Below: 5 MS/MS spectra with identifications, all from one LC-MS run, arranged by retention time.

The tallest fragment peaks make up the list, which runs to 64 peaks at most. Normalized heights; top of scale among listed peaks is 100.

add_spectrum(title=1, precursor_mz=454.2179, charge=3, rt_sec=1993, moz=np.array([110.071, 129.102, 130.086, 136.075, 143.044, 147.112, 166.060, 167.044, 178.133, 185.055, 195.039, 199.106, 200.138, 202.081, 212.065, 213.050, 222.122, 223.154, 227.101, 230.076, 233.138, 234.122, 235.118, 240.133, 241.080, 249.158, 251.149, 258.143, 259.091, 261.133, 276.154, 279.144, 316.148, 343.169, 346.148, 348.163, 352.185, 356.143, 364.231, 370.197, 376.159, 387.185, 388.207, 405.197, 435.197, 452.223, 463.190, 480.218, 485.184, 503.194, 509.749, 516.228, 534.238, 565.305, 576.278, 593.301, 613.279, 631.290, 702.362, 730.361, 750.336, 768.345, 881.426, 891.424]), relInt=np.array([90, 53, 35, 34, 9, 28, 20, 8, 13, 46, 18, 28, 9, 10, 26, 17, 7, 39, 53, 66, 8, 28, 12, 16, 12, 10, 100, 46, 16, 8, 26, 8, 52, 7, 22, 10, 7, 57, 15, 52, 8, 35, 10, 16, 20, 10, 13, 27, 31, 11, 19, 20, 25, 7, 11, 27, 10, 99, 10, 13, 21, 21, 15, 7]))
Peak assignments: int. IH (251.15); y5 (631.29); Imm-H (110.07); b2 (230.08); int. PEE (356.14); int. PE (227.10); y1-H2O (129.10); y5++ (316.15); y2-H2O (258.14); int. IH-CO (223.15); y3-H2O (387.19); y1-NH3 (130.09); int. PEEE (485.18); int. PE-CO (199.11); y1 (147.11); b4 (480.22); b5 (593.30); y2 (276.15); b2-H2O (212.07); y4 (534.24); y6 (768.35); y6-H2O (750.34); y4-H2O (516.23); y8++ (509.75); b2-NH3 (213.05); y3 (405.20); int. EE (259.09); y7 (881.43); int. IHL (364.23); b4-NH3 (463.19); b6 (730.36); int. EE-H2O (241.08); int. HP (235.12); b5-NH3 (576.28); y5-H2O (613.28); a4 (452.22); a2 (202.08); a6 (702.36); int. HLH (388.21); a5 (565.31)
ID: DNIHLHPEEEK, probability 0.99

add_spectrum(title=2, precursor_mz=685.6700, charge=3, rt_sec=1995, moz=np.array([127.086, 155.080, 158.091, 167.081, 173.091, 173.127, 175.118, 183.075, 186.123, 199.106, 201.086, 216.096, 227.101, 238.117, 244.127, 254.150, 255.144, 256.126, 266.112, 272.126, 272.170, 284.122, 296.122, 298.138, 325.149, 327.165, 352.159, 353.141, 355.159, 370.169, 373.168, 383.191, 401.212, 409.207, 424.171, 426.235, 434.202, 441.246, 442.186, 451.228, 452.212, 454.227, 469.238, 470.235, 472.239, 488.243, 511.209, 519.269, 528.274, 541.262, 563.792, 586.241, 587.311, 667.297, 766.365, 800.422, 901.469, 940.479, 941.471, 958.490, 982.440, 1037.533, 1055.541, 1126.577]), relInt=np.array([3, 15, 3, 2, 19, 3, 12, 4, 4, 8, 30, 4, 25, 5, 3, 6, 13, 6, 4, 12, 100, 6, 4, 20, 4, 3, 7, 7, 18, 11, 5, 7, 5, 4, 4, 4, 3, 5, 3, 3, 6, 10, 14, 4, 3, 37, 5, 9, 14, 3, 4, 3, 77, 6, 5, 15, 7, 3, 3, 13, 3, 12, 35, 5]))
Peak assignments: y2 (272.17); y5 (587.31); y4 (488.24); y10 (1055.54); b2 (201.09); int. PE (227.10); int. PEA (298.14); a2 (173.09); b4-H2O (355.16); y7 (800.42); int. PG (155.08); y10++ (528.27); int. PGTNV (469.24); y9 (958.49); y2-NH3 (255.14); y1 (175.12); y10-H2O (1037.53); int. PGTN (370.17); b5-H2O (454.23); y10-H2O++ (519.27); int. PE-CO (199.11); y8 (901.47); int. PGT (256.13); int. PEAPG (452.21); y11 (1126.58); int. PGT-H2O (238.12); y3 (401.21); b4 (373.17); y11++ (563.79); y4-H2O (470.24); b2-H2O (183.08); int. TN (216.10); b6-H2O (541.26); int. APGT (327.17); int. PG-CO (127.09); y9-NH3 (941.47); y9-H2O (940.48); a3 (244.13); b11-H2O (982.44); y1-NH3 (158.09); b5 (472.24)
ID: AEATVSGSPEAPGTNVVSEPR, probability 0.99

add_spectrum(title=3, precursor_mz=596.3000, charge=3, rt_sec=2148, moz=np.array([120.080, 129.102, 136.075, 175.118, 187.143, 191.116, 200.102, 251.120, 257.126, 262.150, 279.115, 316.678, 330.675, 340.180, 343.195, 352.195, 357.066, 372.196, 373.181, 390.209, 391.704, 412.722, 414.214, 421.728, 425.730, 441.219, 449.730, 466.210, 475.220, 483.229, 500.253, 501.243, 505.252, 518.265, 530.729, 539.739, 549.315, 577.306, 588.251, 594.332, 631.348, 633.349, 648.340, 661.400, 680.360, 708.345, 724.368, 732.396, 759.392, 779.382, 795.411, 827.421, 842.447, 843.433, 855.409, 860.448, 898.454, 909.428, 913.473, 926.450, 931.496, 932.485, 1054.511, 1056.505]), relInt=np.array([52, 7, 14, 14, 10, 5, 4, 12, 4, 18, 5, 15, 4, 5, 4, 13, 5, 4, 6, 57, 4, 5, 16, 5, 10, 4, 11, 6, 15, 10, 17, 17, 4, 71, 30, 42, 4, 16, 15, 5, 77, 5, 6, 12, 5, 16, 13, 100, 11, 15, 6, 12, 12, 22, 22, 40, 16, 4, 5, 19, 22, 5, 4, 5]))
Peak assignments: y6 (732.40); y5 (631.35); y4 (518.27); y3 (390.21); Imm-F (120.08); y7 (860.45); y7-NH3 (843.43); b6 (855.41); y8 (931.50); b7 (926.45); y2 (262.15); y4-NH3 (501.24); y4-H2O (500.25); a7 (898.45); b4 (577.31); b5 (708.35); y1 (175.12); Imm-Y (136.08); int. MF-CO (251.12); a6 (827.42); y7-H2O (842.45); y3-NH3 (373.18); y7-H2O++ (421.73); int. MF (279.12); y8-H2O (913.47); int. QTL (343.20); b7-NH3 (909.43); b8 (1054.51); int. AQ (200.10); a4 (549.32); y3-H2O (372.20)
ID: RKYEMFAQTLQQSR with an M+1 precursor, probability 0.90

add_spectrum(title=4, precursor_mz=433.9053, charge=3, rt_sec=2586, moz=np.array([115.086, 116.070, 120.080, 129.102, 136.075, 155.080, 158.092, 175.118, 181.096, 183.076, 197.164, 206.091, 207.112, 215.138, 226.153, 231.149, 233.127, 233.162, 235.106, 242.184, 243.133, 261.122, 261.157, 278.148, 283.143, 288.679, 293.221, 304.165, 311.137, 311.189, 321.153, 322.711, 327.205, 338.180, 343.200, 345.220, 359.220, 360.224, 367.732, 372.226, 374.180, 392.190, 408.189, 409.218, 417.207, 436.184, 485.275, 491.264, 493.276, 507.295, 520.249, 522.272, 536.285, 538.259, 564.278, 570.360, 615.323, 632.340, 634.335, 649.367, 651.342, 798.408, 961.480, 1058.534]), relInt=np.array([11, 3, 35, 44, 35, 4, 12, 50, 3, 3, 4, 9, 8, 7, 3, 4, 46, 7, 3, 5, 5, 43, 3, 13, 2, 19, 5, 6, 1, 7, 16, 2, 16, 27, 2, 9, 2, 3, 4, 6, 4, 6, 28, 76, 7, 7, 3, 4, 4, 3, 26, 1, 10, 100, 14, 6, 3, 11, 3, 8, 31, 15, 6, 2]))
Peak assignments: y4 (538.26); y3 (409.22); y1 (175.12); y4-NH3++ (261.12); Imm-F (120.08); Imm-Y (136.08); y5 (651.34); int. PYF (408.19); y2 (338.18); y4-H2O (520.25); y2-NH3 (321.15); y6 (798.41); y1-NH3 (158.09); b5-NH3 (632.34); int. KPYF (536.29); b5 (649.37); int. AY-CO (207.11); int. LE-CO (215.14); int. FL-CO (233.16); y7 (961.48); y3-NH3 (392.19); int. LE (243.13); b2 (242.18); b4-NH3 (485.28); int. AY (235.11); int. KP (226.15); int. FL (261.16); int. YF-CO (283.14); y8 (1058.53); int. YF (311.14)
ID: LKPYFLEAYR, probability 0.98

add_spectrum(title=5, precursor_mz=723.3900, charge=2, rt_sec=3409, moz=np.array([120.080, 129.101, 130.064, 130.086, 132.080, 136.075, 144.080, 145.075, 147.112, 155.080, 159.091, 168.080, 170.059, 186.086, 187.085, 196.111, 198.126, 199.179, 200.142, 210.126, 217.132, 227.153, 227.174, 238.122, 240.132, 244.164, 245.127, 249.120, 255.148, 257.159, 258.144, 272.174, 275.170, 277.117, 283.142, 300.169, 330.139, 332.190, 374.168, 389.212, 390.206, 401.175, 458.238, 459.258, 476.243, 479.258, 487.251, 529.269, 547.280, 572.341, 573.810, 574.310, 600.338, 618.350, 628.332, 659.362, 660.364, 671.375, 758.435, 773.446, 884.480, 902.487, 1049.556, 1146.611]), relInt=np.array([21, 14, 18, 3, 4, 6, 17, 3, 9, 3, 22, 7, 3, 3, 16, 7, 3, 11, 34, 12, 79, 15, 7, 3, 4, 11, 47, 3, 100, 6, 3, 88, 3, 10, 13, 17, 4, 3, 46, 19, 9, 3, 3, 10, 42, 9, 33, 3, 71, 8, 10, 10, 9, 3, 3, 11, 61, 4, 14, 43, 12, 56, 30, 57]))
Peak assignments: a2 (272.17); int. PF-CO (217.13); y6 (547.28); y7 (660.36); y11 (1146.61); y9 (902.49); int. PF (245.13); int. PFE (374.17); y8 (773.45); y5 (476.24); int. LPFE (487.25); y10 (1049.56); Imm-W (159.09); Imm-F (120.08); y4 (389.21); b2 (300.17); y1-H2O (129.10); y9-H2O (884.48); int. LL-CO (199.18); y11++ isotope (574.31); int. FE (277.12); y11++ (573.81); y1 (147.11); int. PFELL (600.34); int. LL (227.17); y2-H2O (257.16); int. SGGQ (330.14); int. PFELLA (671.38); y3 (332.19); y2-NH3 (258.14); y1-NH3 (130.09); y5-H2O (458.24); y2 (275.17); int. FE-CO (249.12); y6-H2O (529.27); int. GQ (186.09)
ID: WLPFELLASGGQK, probability 0.99

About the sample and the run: Species: Homo sapiens. Fragmentation method: HCD.